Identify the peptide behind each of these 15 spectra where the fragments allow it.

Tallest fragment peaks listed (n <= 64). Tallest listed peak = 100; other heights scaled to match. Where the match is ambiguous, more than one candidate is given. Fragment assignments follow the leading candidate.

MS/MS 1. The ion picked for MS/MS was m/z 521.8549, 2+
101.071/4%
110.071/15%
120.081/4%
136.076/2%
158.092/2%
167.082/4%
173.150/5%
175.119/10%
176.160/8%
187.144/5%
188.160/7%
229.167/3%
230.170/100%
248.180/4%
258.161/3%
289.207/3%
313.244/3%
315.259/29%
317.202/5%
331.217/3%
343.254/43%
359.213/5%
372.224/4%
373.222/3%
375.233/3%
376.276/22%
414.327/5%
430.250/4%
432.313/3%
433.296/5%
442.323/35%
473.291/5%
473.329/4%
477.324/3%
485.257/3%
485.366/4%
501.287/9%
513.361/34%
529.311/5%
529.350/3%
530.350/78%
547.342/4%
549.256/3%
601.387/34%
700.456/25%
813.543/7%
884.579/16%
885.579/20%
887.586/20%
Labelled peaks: none
Rank 1: none found

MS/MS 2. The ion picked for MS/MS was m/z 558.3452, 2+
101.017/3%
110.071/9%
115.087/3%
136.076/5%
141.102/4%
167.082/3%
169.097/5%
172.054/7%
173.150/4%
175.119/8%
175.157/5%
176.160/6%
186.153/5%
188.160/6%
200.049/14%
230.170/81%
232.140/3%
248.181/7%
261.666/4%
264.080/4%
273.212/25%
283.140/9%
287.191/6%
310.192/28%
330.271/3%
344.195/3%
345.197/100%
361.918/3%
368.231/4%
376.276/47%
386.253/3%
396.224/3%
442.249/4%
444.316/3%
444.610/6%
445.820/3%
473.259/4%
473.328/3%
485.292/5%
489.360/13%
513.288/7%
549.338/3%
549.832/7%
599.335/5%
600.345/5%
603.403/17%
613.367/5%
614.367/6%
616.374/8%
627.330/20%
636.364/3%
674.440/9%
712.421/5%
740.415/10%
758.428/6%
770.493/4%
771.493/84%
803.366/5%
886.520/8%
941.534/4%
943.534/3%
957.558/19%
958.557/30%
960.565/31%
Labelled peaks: none
Rank 1: none found

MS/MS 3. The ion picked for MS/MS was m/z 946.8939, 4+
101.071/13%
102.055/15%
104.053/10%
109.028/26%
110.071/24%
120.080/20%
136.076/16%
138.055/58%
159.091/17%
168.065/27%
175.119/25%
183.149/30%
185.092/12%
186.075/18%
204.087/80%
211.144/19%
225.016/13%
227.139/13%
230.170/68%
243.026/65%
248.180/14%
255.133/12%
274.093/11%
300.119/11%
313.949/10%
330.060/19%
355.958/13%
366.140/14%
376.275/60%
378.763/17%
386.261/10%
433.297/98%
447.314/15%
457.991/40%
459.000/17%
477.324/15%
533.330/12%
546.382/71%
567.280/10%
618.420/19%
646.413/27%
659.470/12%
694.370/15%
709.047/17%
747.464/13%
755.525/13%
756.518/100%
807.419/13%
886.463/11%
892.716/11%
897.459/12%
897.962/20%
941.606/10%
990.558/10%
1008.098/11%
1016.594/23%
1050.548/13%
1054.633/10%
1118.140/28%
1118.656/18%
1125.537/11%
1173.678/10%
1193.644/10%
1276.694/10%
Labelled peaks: none
Rank 1: not identified

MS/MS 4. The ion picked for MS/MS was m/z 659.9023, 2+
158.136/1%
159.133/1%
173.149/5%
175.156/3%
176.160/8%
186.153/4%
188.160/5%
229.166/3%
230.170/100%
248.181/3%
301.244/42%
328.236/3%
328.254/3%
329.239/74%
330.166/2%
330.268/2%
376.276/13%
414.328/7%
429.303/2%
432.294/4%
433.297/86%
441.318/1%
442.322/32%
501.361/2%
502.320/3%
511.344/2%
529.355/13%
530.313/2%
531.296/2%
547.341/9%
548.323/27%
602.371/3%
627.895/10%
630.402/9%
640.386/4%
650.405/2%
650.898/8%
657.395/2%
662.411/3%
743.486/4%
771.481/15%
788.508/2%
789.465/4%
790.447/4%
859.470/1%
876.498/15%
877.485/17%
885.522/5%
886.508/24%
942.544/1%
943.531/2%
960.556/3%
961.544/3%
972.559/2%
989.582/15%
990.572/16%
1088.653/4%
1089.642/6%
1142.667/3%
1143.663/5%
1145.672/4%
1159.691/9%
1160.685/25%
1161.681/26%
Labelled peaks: none
Rank 1: no peptide assigned

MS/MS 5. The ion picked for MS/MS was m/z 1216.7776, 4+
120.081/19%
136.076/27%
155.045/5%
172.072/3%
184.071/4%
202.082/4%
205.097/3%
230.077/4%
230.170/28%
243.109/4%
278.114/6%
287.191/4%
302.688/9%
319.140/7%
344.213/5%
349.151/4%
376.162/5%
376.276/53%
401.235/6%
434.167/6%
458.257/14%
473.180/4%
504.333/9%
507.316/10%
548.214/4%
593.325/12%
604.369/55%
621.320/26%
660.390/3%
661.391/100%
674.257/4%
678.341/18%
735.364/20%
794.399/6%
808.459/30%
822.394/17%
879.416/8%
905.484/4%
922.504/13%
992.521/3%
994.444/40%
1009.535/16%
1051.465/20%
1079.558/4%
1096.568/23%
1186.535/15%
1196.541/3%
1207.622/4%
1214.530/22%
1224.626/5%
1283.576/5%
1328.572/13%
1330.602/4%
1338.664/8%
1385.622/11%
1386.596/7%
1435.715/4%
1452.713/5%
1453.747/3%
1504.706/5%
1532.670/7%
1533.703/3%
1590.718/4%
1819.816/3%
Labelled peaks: none
Rank 1: unassigned

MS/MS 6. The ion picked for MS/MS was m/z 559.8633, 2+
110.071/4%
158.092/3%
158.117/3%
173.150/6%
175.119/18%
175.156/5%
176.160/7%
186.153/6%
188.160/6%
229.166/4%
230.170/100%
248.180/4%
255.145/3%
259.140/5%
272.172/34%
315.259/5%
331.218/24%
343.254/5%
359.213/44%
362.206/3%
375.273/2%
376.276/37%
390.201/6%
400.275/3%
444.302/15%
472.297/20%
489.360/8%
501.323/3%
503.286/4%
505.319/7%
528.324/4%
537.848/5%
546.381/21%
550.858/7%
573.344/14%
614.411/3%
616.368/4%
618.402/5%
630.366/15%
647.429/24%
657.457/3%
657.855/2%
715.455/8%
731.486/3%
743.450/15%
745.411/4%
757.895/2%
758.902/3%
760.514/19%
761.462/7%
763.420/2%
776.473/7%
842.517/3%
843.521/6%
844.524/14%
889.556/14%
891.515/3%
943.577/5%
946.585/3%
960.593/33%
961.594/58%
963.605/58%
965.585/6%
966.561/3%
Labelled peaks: none
Rank 1: unidentified

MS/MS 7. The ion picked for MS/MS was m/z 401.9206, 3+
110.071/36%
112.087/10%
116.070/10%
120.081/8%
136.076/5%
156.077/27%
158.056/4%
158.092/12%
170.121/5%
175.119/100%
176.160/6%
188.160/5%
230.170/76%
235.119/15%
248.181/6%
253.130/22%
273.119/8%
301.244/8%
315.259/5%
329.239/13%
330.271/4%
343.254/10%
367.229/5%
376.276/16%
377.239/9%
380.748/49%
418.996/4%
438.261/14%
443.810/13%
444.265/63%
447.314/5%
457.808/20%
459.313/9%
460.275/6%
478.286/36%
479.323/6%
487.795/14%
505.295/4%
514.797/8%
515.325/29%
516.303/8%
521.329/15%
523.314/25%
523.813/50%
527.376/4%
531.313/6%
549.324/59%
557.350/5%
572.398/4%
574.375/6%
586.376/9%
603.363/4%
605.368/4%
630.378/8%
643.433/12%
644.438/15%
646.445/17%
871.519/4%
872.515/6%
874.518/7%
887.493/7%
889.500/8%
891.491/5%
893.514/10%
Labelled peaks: none
Rank 1: not identified

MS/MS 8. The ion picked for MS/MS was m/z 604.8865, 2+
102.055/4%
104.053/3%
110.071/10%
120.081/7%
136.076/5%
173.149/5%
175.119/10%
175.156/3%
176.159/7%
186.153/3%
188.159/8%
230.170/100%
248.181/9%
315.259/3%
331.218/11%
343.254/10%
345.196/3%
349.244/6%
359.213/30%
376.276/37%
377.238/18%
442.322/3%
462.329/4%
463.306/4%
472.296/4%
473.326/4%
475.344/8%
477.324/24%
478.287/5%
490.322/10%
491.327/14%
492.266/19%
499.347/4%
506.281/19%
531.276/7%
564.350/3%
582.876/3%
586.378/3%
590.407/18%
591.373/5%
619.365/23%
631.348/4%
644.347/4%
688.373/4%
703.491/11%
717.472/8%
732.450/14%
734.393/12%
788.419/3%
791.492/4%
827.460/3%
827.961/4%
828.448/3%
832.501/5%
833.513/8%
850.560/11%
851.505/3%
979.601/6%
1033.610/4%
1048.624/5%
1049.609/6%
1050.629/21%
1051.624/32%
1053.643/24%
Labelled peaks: none
Rank 1: no confident match

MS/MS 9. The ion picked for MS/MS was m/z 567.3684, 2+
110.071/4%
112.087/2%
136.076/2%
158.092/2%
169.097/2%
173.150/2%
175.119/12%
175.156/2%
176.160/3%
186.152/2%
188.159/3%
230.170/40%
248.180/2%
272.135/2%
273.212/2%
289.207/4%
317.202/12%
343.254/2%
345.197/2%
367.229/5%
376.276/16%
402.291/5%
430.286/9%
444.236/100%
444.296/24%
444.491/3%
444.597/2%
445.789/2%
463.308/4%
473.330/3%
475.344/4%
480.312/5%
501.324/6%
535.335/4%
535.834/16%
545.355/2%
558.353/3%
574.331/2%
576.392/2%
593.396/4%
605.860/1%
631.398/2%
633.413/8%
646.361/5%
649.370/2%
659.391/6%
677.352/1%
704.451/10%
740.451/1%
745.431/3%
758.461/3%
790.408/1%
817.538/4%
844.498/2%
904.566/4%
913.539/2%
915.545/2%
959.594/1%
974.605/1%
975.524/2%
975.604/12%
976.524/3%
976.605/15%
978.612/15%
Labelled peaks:
| m/z | ion |
|---|---|
| 230.170 | cleaved tag |
| 289.207 | a_1 |
| 317.202 | b_1 |
| 376.276 | y_1 |
| 402.291 | a_2 |
| 430.286 | b_2 |
| 463.308 | y_2 |
| 473.330 | a_3 |
| 501.324 | b_3 |
| 633.413 | y_4 |
| 704.451 | y_5 |
| 740.451 | b_6-18 |
| 758.461 | b_6 |
| 817.538 | y_6 |
Rank 1: [TMT6plex]-SLAVASK[TMT6plex], probability 0.50

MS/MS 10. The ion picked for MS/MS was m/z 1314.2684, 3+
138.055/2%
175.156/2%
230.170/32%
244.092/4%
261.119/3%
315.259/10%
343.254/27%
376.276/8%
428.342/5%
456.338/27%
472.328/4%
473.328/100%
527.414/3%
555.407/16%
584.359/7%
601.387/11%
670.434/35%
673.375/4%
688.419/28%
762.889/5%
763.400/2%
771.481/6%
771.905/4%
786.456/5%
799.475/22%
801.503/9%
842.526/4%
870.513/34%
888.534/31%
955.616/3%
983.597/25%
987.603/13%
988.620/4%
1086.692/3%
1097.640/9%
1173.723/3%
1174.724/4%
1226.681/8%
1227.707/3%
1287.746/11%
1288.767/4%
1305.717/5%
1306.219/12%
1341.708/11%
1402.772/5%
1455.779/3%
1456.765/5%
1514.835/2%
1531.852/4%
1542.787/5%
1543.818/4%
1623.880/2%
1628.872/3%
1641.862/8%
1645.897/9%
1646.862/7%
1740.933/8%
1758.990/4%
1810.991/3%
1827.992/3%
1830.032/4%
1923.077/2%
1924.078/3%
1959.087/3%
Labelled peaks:
| m/z | ion |
|---|---|
| 230.170 | cleaved tag |
| 315.259 | a_1 |
| 343.254 | b_1 |
| 376.276 | y_1 |
| 428.342 | a_2 |
| 456.338 | b_2 |
| 473.328 | y_2 |
| 584.359 | y_3-17 |
| 601.387 | y_3 |
Rank 1: [TMT6plex]-LLNIM[Oxidation]FS[Phospho]DEFFMDVVGC[Carbamidomethyl]LEY[Phospho]DPALDQPK[TMT6plex], probability 0.40; [TMT6plex]-LLNIMFS[Phospho]DEFFM[Oxidation]DVVGC[Carbamidomethyl]LEY[Phospho]DPALDQPK[TMT6plex], probability 0.15

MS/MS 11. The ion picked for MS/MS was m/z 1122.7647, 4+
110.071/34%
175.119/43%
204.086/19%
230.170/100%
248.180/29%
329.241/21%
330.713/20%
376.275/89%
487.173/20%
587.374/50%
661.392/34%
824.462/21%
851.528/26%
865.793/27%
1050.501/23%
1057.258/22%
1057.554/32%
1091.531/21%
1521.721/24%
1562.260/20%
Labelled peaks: none
Rank 1: unknown

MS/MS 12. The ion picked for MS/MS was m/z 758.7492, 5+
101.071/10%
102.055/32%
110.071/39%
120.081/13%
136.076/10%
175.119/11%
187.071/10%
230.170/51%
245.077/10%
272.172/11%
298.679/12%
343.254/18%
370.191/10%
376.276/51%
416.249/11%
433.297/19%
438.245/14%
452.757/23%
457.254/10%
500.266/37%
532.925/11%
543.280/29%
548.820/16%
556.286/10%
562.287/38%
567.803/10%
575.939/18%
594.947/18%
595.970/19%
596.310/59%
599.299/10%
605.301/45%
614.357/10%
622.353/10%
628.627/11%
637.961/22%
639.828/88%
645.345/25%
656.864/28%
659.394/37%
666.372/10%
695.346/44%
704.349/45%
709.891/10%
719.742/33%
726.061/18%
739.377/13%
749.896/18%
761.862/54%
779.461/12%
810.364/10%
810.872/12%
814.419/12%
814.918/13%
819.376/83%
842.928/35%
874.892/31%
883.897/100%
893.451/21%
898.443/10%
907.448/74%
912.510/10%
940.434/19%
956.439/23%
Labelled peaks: none
Rank 1: none found

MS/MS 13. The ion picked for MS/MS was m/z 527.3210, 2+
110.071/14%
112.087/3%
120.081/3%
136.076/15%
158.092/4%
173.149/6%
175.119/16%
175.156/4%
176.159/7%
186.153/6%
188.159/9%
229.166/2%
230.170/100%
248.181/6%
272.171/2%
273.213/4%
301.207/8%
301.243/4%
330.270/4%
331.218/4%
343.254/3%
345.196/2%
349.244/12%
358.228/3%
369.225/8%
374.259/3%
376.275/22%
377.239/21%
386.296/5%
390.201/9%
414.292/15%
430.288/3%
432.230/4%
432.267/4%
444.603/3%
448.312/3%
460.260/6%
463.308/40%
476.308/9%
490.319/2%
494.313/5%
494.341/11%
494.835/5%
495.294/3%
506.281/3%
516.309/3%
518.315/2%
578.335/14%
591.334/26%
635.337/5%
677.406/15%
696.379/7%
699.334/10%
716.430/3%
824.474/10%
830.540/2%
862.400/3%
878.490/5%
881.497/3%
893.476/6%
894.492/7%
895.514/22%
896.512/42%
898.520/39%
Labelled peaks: none
Rank 1: unknown

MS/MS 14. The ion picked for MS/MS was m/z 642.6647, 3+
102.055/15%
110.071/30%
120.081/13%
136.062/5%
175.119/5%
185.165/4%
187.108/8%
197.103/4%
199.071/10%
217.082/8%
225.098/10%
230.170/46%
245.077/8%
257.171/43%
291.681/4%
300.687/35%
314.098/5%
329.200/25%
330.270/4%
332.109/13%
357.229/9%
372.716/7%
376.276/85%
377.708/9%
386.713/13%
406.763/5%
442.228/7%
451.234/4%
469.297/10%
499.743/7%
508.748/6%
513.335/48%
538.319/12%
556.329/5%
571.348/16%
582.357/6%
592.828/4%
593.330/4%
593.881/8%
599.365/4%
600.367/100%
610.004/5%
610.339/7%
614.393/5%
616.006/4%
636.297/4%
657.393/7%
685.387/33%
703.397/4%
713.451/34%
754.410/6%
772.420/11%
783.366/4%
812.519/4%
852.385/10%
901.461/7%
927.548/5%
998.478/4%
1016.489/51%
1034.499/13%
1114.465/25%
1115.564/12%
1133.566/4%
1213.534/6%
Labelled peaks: none
Rank 1: unidentified

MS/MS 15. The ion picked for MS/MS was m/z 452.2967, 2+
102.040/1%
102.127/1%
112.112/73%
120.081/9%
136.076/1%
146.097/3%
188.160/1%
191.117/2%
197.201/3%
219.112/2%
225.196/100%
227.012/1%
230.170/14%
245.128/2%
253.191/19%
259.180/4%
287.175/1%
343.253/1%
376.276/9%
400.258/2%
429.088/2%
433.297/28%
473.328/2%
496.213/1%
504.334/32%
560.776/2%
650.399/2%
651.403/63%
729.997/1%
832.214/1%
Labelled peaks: none
Rank 1: no reliable match

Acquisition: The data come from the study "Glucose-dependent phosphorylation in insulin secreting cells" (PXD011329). The sample is from Rattus norvegicus. Proteins were digested with trypsin. The spectra were recorded on LTQ Orbitrap Elite.